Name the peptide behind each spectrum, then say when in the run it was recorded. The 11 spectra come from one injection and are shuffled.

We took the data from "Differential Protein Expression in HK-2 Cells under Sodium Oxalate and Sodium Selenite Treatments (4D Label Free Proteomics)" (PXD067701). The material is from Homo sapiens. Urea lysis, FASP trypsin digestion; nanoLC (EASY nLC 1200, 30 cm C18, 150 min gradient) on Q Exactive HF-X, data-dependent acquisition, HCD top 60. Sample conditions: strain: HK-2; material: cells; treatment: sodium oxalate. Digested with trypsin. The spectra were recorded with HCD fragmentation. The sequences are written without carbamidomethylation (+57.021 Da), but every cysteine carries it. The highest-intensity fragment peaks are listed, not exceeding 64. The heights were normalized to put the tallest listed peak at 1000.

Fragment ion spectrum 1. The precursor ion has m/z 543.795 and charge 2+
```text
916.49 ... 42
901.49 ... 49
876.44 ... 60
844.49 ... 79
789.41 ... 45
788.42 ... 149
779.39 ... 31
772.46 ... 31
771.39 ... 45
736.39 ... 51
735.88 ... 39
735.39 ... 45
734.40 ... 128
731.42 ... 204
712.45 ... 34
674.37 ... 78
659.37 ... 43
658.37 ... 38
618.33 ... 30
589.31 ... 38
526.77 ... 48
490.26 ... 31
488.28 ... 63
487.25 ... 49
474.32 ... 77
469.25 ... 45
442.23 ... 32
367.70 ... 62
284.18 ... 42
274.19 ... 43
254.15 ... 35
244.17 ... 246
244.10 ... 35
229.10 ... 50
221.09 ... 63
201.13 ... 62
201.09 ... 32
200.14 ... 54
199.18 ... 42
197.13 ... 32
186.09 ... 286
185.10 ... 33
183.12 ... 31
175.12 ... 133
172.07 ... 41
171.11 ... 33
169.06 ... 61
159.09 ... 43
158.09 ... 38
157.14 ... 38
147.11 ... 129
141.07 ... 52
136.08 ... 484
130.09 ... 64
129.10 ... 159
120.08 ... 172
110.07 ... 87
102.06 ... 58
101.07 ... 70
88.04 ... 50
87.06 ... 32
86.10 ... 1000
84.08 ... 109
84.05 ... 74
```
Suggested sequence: ANINWNNLK
Chance of being right: 99%
Annotation: 86.10 (immonium L/I) | 186.09 (b2+) | 129.10 (y1-H2O+) | 788.42 (y6+) | 147.11 (y1+) | 84.08 (immonium K-NH3) | 674.37 (y5+) | 130.09 (y1-NH3+) | 488.28 (y4+) | 169.06 (b2-NH3+) | 901.49 (y7+) | 771.39 (y6-NH3+) | 159.09 (immonium W) | 158.09 (a2+) | 87.06 (immonium N)
Retention time: 29.9 min

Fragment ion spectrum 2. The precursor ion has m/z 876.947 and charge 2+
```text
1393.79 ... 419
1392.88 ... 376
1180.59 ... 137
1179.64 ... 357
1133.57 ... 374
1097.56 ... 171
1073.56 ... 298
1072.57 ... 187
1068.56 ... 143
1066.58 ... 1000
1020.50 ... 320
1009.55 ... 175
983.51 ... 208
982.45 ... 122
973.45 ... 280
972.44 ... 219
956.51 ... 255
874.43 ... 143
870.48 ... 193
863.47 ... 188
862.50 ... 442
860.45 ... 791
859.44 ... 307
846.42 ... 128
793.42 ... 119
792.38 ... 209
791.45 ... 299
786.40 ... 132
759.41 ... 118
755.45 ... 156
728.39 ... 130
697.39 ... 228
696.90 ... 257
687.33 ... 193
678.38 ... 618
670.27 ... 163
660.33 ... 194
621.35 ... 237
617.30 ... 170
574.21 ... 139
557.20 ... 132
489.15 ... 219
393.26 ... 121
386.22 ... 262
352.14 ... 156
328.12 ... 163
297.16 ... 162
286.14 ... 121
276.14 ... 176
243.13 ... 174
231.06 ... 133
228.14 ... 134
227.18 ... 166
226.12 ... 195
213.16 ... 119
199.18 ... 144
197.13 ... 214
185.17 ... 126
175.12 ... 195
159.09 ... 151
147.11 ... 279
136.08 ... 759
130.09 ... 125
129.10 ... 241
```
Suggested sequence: DTENNLGFALGPMFVK
Chance of being right: 99%
Annotation: 1066.58 (y10+) | 678.38 (y6+) | 862.50 (y8+) | 1179.64 (y11+) | 791.45 (y7+) | 147.11 (y1+) | 129.10 (y1-H2O+) | 621.35 (y5+) | 276.14 (int GFA) | 1009.55 (y9+) | 670.27 (b6-NH3+) | 328.12 (b3-H2O+) | 574.21 (b5+) | 557.20 (b5-NH3+) | 130.09 (y1-NH3+) | 393.26 (y3+)
Retention time: 128.4 min

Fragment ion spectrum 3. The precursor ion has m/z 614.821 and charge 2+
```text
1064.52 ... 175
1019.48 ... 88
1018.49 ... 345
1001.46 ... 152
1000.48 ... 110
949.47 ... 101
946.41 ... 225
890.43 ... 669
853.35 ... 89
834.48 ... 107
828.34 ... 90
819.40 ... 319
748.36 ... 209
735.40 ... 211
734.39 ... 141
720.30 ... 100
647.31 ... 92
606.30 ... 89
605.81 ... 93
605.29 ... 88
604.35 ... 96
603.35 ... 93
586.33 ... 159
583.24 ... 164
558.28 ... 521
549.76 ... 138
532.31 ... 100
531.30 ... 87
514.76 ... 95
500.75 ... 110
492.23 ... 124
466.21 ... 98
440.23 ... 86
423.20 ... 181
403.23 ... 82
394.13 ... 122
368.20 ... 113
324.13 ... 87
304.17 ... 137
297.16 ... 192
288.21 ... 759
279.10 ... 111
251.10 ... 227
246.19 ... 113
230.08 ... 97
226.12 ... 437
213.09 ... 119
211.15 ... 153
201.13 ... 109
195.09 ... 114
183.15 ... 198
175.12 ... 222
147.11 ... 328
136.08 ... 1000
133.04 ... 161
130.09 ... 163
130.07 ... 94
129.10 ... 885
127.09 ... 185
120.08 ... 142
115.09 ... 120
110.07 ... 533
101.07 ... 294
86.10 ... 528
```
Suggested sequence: LPQAATEDDIR
Chance of being right: 99%
Annotation: 288.21 (y2+) | 890.43 (y8+) | 86.10 (immonium L/I) | 558.28 (y10++) | 1018.49 (y9+) | 819.40 (y7+) | 101.07 (immonium Q) | 175.12 (y1+) | 748.36 (y6+) | 183.15 (a2+) | 297.16 (int PQA) | 211.15 (b2+) | 1001.46 (y9-NH3+) | 549.76 (y10-NH3++) | 368.20 (int PQAA) | 1000.48 (y9-H2O+) | 605.81 (prec-H2O++) | 647.31 (y5+) | 606.30 (prec-NH3++) | 403.23 (y3+)
Retention time: 19.9 min

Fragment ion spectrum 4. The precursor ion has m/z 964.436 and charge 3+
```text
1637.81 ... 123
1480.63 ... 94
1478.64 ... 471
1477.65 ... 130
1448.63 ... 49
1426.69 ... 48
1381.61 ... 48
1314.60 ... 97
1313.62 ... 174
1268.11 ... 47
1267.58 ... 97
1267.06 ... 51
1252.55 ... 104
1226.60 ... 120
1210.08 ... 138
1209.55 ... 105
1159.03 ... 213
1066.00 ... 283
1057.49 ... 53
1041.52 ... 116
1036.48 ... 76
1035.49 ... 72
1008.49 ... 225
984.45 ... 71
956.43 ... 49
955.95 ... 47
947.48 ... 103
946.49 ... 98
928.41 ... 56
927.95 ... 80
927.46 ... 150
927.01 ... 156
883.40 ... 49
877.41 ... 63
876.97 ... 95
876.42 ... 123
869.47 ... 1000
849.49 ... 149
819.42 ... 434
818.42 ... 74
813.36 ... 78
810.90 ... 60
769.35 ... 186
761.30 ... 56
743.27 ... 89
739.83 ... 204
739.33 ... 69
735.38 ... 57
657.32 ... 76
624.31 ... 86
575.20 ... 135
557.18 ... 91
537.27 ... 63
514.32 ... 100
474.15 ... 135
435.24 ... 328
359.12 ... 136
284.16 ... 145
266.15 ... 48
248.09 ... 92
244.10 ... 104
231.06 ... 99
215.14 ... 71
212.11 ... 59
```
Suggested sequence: N[+0.9840]DQDTWDYTNPNLSGQGDPGSNPNKR
Chance of being right: 98%
Annotation: 869.47 (y8+) | 819.42 (y16++) | 435.24 (y8++) | 1066.00 (y20++) | 1008.49 (y19++) | 1159.03 (y21++) | 1313.62 (y13+) | 359.12 (b3+) | 474.15 (b4+) | 575.20 (b5+) | 1637.81 (y16+) | 876.42 (y17++) | 1226.60 (y12+) | 1041.52 (y10+) | 1209.55 (y22++) | 244.10 (int DQ) | 514.32 (y4+) | 231.06 (b2+) | 557.18 (b5-H2O+) | 743.27 (b6-H2O+) | 657.32 (y13++) | 810.90 (y16-NH3++) | 212.11 (int NP) | 1057.49 (y20-NH3++) | 1267.06 (y23++) | 1426.69 (y14+)
Retention time: 30.9 min

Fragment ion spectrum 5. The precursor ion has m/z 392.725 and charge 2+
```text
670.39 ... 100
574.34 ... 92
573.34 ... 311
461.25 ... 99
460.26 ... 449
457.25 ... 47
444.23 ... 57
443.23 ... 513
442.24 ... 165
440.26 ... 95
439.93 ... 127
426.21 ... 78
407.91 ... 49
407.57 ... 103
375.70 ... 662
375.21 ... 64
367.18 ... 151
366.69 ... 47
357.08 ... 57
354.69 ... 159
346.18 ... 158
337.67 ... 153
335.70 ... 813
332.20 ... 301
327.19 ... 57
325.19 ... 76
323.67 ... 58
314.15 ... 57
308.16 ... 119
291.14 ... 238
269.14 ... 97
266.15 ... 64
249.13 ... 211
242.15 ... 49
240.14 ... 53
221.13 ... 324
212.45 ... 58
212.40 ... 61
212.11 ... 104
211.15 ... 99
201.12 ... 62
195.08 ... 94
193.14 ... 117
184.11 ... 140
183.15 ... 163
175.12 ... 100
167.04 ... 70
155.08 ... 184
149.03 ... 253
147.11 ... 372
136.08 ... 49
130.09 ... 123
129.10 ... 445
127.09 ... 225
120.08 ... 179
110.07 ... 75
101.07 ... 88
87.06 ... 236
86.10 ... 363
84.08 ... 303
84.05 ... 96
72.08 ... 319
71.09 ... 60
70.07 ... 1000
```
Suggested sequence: NPLQGQK
Chance of being right: 99%
Annotation: 70.07 (immonium P) | 335.70 (y6++) | 443.23 (y4-NH3+) | 460.26 (y4+) | 129.10 (y1-H2O+) | 147.11 (y1+) | 86.10 (immonium L/I) | 573.34 (y5+) | 84.08 (immonium K-NH3) | 332.20 (y3+) | 87.06 (a1+) | 183.15 (int PL-CO) | 184.11 (a2+) | 130.09 (y1-NH3+) | 308.16 (b3-NH3+) | 212.11 (b2+) | 670.39 (y6+) | 211.15 (int PL) | 84.05 (immonium Q-NH3) | 195.08 (b2-NH3+) | 101.07 (immonium Q) | 325.19 (b3+) | 327.19 (y6-NH3++) | 314.15 (int QGQ) | 242.15 (int LQ)
Retention time: 13.9 min

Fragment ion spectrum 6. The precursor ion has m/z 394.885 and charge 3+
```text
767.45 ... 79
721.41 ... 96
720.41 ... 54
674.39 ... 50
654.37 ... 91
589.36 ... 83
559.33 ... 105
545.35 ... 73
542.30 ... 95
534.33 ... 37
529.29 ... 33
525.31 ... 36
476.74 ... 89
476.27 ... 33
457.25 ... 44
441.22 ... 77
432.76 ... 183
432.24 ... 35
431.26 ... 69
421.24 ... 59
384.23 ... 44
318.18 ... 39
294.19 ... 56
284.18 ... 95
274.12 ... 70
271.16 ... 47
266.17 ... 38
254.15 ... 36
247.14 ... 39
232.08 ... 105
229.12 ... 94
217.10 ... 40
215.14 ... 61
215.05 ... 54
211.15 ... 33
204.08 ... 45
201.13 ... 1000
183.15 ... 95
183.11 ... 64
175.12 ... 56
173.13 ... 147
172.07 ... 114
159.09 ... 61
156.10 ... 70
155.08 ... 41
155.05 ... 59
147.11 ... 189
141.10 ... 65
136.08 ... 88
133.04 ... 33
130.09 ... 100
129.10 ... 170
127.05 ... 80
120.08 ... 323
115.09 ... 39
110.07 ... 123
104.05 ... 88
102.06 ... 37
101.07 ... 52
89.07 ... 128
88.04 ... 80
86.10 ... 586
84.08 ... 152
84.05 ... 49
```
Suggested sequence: GNFPLEQHLK
Chance of being right: 98%
Annotation: 86.10 (immonium L/I) | 120.08 (immonium F) | 147.11 (y1+) | 432.76 (y7++) | 129.10 (y1-H2O+) | 84.08 (immonium K-NH3) | 110.07 (immonium H) | 172.07 (b2+) | 130.09 (y1-NH3+) | 654.37 (y5+) | 767.45 (y6+) | 155.05 (b2-NH3+) | 101.07 (immonium Q) | 84.05 (immonium E-H2O) | 384.23 (y6++) | 102.06 (immonium E)
Retention time: 23.7 min

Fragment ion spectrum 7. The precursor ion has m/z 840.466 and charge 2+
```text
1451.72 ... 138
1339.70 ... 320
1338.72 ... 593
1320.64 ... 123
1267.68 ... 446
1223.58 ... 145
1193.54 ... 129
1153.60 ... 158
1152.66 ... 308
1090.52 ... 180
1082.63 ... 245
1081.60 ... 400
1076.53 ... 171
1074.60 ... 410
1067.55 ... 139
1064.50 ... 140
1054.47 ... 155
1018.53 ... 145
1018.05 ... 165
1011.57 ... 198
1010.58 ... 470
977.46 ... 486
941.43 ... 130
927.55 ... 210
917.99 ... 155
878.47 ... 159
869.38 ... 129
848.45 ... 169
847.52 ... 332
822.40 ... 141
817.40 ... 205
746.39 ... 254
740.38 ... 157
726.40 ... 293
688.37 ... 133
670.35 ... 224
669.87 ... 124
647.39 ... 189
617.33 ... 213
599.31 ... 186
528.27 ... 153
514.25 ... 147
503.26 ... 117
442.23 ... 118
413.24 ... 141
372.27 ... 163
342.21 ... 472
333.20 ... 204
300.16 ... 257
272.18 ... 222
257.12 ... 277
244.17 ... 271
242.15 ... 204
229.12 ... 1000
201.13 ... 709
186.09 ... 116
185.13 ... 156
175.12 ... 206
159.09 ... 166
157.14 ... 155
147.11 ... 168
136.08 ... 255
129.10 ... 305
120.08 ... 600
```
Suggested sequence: DIIADAAYSIFQKPK
Chance of being right: 99%
Annotation: 229.12 (b2+) | 201.13 (a2+) | 120.08 (immonium F) | 1338.72 (y12+) | 342.21 (b3+) | 1010.58 (y8+) | 1267.68 (y11+) | 1081.60 (y9+) | 847.52 (y7+) | 1152.66 (y10+) | 129.10 (y1-H2O+) | 726.40 (y13++) | 244.17 (y2+) | 300.16 (int IAD) | 136.08 (immonium Y) | 670.35 (b7+) | 647.39 (y5+) | 599.31 (b6+) | 147.11 (y1+) | 372.27 (y3+) | 185.13 (int IA) | 157.14 (int IA-CO) | 528.27 (b5+) | 413.24 (b4+) | 669.87 (y12++)
Retention time: 97.8 min

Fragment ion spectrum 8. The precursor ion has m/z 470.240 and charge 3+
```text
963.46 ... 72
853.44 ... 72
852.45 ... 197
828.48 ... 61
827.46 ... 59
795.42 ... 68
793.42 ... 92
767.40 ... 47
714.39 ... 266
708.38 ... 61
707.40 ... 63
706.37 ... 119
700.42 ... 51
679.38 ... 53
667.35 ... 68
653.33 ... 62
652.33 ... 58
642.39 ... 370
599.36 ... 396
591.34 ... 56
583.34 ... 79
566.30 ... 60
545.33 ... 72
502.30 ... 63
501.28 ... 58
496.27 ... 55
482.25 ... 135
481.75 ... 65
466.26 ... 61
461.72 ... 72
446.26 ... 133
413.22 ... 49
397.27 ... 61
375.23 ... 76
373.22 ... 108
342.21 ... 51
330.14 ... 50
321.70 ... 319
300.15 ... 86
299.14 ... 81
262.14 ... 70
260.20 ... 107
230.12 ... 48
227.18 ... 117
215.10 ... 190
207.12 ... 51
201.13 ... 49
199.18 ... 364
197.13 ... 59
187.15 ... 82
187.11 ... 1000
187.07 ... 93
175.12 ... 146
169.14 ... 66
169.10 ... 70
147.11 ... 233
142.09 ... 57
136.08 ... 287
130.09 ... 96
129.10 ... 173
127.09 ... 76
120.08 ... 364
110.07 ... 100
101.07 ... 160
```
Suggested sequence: DVDVQGPDWHLK
Chance of being right: 99%
Annotation: 187.11 (a2+) | 147.11 (y1+) | 852.45 (y7+) | 215.10 (b2+) | 129.10 (y1-H2O+) | 101.07 (immonium Q) | 482.25 (y8-NH3++) | 260.20 (y2+) | 110.07 (immonium H) | 130.09 (y1-NH3+) | 583.34 (y4+) | 963.46 (y8-NH3+) | 795.42 (y6+) | 481.75 (y8-H2O++) | 566.30 (y4-NH3+) | 330.14 (b3+)
Retention time: 36.6 min

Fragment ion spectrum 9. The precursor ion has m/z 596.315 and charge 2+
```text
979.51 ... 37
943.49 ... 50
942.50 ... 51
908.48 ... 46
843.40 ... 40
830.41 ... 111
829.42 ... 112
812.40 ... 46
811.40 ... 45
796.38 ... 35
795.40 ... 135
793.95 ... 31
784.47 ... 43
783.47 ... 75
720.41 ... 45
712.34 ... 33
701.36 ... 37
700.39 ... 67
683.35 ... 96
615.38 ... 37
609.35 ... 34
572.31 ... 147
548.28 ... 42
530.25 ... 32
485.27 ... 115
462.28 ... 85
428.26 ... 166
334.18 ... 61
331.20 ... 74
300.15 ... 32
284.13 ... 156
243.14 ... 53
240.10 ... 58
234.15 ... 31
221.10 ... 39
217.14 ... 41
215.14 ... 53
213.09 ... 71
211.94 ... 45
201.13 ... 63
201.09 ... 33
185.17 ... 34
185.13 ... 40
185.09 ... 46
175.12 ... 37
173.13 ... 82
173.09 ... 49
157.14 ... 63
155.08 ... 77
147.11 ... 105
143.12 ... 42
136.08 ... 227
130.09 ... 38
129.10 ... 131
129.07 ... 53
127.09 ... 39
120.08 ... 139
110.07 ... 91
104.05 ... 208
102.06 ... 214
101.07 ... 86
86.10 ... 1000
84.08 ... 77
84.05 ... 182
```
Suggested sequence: DPALGEFPFAK
Chance of being right: 99%
Annotation: 86.10 (immonium L/I) | 102.06 (immonium E) | 84.05 (immonium E-H2O) | 284.13 (b3+) | 120.08 (immonium F) | 795.40 (y7+) | 129.10 (y1-H2O+) | 147.11 (y1+) | 462.28 (y4+) | 84.08 (immonium K-NH3) | 213.09 (b2+) | 201.13 (y2-NH3+) | 185.09 (a2+) | 908.48 (y8+) | 130.09 (y1-NH3+) | 979.51 (y9+) | 609.35 (y5+) | 712.34 (b7-H2O+)
Retention time: 80.2 min

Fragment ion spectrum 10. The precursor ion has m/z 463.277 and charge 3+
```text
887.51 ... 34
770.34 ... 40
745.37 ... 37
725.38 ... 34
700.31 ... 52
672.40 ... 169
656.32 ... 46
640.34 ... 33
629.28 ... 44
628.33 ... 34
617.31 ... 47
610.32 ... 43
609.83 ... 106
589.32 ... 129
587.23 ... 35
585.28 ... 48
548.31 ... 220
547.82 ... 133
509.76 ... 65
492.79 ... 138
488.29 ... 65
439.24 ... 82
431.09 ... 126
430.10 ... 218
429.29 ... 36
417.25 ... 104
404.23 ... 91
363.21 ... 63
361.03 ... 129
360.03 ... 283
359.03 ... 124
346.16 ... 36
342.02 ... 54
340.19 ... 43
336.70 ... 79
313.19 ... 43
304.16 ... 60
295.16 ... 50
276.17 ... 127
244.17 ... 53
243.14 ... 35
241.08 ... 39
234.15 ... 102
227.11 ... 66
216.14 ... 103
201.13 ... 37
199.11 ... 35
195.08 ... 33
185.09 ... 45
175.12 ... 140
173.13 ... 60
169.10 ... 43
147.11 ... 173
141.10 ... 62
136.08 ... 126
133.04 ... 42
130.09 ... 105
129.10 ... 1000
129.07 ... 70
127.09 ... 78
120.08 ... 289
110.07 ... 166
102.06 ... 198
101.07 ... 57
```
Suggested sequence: FKQPSKPEIVSK
Chance of being right: 99%
Annotation: 129.10 (y1-H2O+) | 120.08 (immonium F) | 548.31 (y10-NH3++) | 102.06 (immonium E) | 147.11 (y1+) | 672.40 (y6+) | 492.79 (y9++) | 547.82 (y10-H2O++) | 276.17 (b2+) | 130.09 (y1-NH3+) | 216.14 (y2-H2O+) | 234.15 (y2+) | 404.23 (b3+) | 336.70 (y6++) | 101.07 (immonium Q) | 340.19 (int PEI) | 313.19 (int PSK)
Retention time: 16.9 min

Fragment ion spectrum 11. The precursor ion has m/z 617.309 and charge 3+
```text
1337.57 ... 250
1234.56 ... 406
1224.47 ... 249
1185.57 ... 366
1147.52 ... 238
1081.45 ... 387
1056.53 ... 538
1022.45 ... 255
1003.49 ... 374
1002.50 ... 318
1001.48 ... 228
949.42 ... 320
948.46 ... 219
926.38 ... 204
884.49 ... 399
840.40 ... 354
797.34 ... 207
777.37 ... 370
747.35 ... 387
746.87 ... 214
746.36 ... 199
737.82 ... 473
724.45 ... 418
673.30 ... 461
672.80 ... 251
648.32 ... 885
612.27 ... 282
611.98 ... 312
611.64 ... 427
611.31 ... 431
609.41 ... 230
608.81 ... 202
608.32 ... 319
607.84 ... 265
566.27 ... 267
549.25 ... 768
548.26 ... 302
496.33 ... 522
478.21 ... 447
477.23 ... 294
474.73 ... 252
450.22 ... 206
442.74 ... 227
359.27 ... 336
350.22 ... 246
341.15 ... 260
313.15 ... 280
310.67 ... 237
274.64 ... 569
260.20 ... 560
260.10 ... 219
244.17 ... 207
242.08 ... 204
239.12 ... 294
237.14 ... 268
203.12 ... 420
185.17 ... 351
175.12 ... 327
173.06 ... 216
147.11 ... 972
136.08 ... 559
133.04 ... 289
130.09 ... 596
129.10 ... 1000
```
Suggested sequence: QTQHAVEGDCDIHVLK
Chance of being right: 99%
Annotation: 129.10 (y1-H2O+) | 147.11 (y1+) | 648.32 (b6-NH3+) | 549.25 (b5-NH3+) | 130.09 (y1-NH3+) | 274.64 (b5-H2O++) | 260.20 (y2+) | 1056.53 (y9+) | 496.33 (y4+) | 737.82 (b13-NH3++) | 478.21 (b4-NH3+) | 611.64 (prec-NH3+++) | 724.45 (y6+) | 884.49 (y7+) | 777.37 (b7-NH3+) | 1185.57 (y10+) | 359.27 (y3+) | 949.42 (b9-NH3+) | 548.26 (b5-H2O+) | 477.23 (b4-H2O+) | 239.12 (b4-H2O++) | 133.04 (immonium C(cam)) | 237.14 (int HV) | 566.27 (b5+) | 341.15 (b3-NH3+) | 1337.57 (b12-NH3+) | 1224.47 (b11-NH3+) | 350.22 (int IHV) | 609.41 (y5+) | 442.74 (y7++) | 173.06 (int GD) | 746.87 (y13++)
Retention time: 18.9 min